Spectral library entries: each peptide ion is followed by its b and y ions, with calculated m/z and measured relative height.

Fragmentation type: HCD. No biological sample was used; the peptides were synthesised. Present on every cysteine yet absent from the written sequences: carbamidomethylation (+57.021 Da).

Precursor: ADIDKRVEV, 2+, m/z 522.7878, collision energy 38
118.0863 | 5.1 y1
187.0713 | 20.4 b2
247.1288 | 1.6 y2
300.1554 | 2.0 b3
315.7003 | 6.1 y5 2+
346.1973 | 0.3 y3
350.1928 | 4.0 b6 2+
373.2138 | 11.1 y6 2+
399.7271 | 1.0 b7 2+
415.1823 | 1.7 b4
429.7558 | 18.0 y7 2+
464.2484 | 5.1 b8 2+
487.2693 | 17.1 y8 2+
502.2984 | 18.6 y4
630.3933 | 93.8 y5
699.3784 | 4.8 b6
745.4203 | 100.0 y6
798.4468 | 1.2 b7
858.5043 | 18.8 y7
927.4894 | 1.3 b8
973.5313 | 8.3 y8

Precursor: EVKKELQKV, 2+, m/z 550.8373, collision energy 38
118.0863 | 31.3 y1
246.1812 | 38.8 y2
372.7343 | 8.2 y6 2+
436.7818 | 9.5 y7 2+
485.3082 | 100.0 b4
486.3160 | 81.3 y8 2+
487.3239 | 11.8 y4
727.4349 | 13.5 b6
744.4614 | 18.4 y6
872.5564 | 22.3 y7

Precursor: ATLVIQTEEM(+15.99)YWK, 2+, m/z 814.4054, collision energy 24
147.1128 | 15.2 y1
173.0921 | 5.0 b2
286.1761 | 30.5 b3
333.1921 | 16.1 y2
385.2445 | 96.2 b4
496.2554 | 11.3 y3
498.3286 | 33.6 b5
565.7448 | 5.2 y8 2+
622.2868 | 13.3 y9 2+
626.3872 | 10.7 b6
643.2908 | 7.8 y4
671.8210 | 6.0 y10 2+
727.4349 | 6.1 b7
728.3630 | 15.2 y11 2+
772.3334 | 15.3 y5
778.8869 | 1.1 y12 2+
856.4775 | 3.0 b8
901.3760 | 30.4 y6
985.5201 | 2.8 b9
1002.4237 | 70.7 y7
1130.4823 | 89.0 y8
1132.5554 | 4.0 b10
1243.5664 | 100.0 y9
1295.6188 | 3.8 b11
1342.6348 | 20.5 y10
1455.7189 | 1.1 y11
1481.6981 | 3.6 b12

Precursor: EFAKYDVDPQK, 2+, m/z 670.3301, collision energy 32
147.1128 | 14.6 y1
275.1714 | 7.0 y2
277.1183 | 12.6 b2
348.1554 | 3.7 b3
372.2242 | 100.0 y3
476.2504 | 3.1 b4
487.2511 | 6.1 y4
496.7560 | 4.9 y8 2+
532.2745 | 5.0 y9 2+
586.3195 | 8.0 y5
605.8088 | 3.2 y10 2+
639.3137 | 6.4 b5
701.3464 | 13.2 y6
754.3406 | 5.6 b6
853.4091 | 3.9 b7
864.4098 | 32.2 y7
968.4360 | 20.0 b8
992.5048 | 8.7 y8
1063.5419 | 9.7 y9
1193.5474 | 2.0 b10

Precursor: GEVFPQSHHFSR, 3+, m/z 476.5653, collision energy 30
175.1190 | 4.8 y1
187.0713 | 23.0 b2
262.1510 | 2.1 y2
286.1397 | 11.6 b3
342.1722 | 2.0 y5 2+
385.6883 | 1.6 y6 2+
409.2194 | 2.7 y3
441.7089 | 2.6 b8 2+
449.7176 | 4.9 y7 2+
498.2439 | 100.0 y8 2+
546.2783 | 7.3 y4
571.7781 | 43.7 y9 2+
621.3123 | 15.6 y10 2+
683.3372 | 5.1 y5
770.3693 | 6.5 y6
898.4278 | 2.3 y7
995.4806 | 5.7 y8

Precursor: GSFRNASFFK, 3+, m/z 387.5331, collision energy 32
145.0608 | 31.9 b2
147.1128 | 97.6 y1
221.1284 | 3.5 y3 2+
224.6188 | 1.3 b4 2+
264.6445 | 1.8 y4 2+
281.6403 | 0.8 b5 2+
294.1812 | 100.0 y2
317.1588 | 2.0 b6 2+
435.2350 | 32.8 y7 2+
441.2496 | 38.1 y3
448.2303 | 18.4 b4
508.7693 | 50.7 y8 2+
528.2817 | 41.4 y4
552.2853 | 5.8 y9 2+
562.2732 | 20.2 b5
599.3188 | 6.7 y5
633.3104 | 7.3 b6
713.3617 | 4.1 y6
720.3423 | 3.2 b7
867.4108 | 0.9 b8

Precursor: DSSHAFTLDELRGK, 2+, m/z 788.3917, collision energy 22
427.1572 | 35.6 b4
473.3195 | 19.5 y4
498.1943 | 63.7 b5
602.3621 | 56.1 y5
643.8462 | 42.5 y11 2+
645.2627 | 37.8 b6
686.8282 | 8.2 b12 2+
687.3622 | 40.5 y12 2+
715.3389 | 7.6 b13 2+
717.3890 | 25.5 y6
730.8782 | 100.0 y13 2+
746.3104 | 10.4 b7
830.4730 | 11.0 y7
931.5208 | 38.6 y8
974.4214 | 36.9 b9
1078.5891 | 57.6 y9
1103.4640 | 9.1 b10
1149.6262 | 41.5 y10

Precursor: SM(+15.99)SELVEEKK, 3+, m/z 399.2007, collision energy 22
138.1075 | 3.0 y2 2+
147.1128 | 3.1 y1
202.6288 | 2.5 y3 2+
235.0747 | 16.9 b2
267.1501 | 4.1 y4 2+
275.2078 | 8.3 y2
316.6843 | 8.6 y5 2+
322.1067 | 2.0 b3
373.2263 | 8.7 y6 2+
404.2504 | 8.2 y3
437.7477 | 3.8 y7 2+
451.1493 | 14.0 b4
481.2637 | 100.0 y8 2+
525.2446 | 0.8 b9 2+
533.2930 | 44.5 y4
554.7814 | 18.5 y9 2+
564.2334 | 22.8 b5
632.3614 | 13.7 y5
663.3018 | 2.6 b6
745.4454 | 8.3 y6
792.3444 | 0.8 b7
874.4880 | 0.6 y7
921.3870 | 0.3 b8

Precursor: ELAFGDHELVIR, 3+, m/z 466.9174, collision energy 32
175.1190 | 20.6 y1
194.1394 | 0.6 y3 2+
243.1339 | 8.1 b2
288.2030 | 14.8 y2
314.1711 | 0.9 b3
383.7321 | 62.4 y6 2+
387.2714 | 19.3 y3
441.2456 | 16.3 y7 2+
469.7563 | 100.0 y8 2+
500.3555 | 41.8 y4
543.2905 | 92.3 y9 2+
578.8091 | 58.8 y10 2+
629.3981 | 53.3 y5
633.2878 | 1.1 b6
635.3511 | 2.0 y11 2+
766.4570 | 17.1 y6
770.3468 | 2.8 b7
881.4839 | 4.0 y7
938.5054 | 18.7 y8
1085.5739 | 1.7 y9

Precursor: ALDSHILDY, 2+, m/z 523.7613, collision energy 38
182.0812 | 100.0 y1
185.1284 | 32.3 b2
297.1081 | 40.7 y2
300.1554 | 5.3 b3
387.1874 | 2.2 b4
523.2762 | 2.5 y4
524.2463 | 74.3 b5
637.3304 | 48.3 b6
660.3351 | 7.5 y5
747.3672 | 4.9 y6
750.4145 | 7.3 b7
862.3941 | 11.6 y7
865.4414 | 13.9 b8
975.4782 | 2.0 y8